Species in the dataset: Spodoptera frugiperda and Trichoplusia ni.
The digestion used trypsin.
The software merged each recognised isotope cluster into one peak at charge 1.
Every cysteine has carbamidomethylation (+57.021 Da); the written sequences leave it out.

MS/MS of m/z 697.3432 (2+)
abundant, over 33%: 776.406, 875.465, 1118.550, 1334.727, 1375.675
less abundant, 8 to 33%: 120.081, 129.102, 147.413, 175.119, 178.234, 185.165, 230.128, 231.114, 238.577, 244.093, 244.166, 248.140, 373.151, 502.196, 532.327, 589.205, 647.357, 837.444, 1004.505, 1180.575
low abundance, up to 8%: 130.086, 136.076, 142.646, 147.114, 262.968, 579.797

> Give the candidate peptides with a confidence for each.
QFNEVEN(deam)IIMR - 99%

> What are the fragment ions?
120.081 immonium F; 175.119 y(1); 244.093 int(NE); 248.140 a(2); 373.151 b(3)-NH3; 502.196 b(4)-NH3; 532.327 y(4); 647.357 y(5); 875.465 y(7); 1004.505 y(8); 1118.550 y(9)

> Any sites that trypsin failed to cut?
Missed sites: 0.

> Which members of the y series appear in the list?
y1, y4, y5, y7, y8 and y9.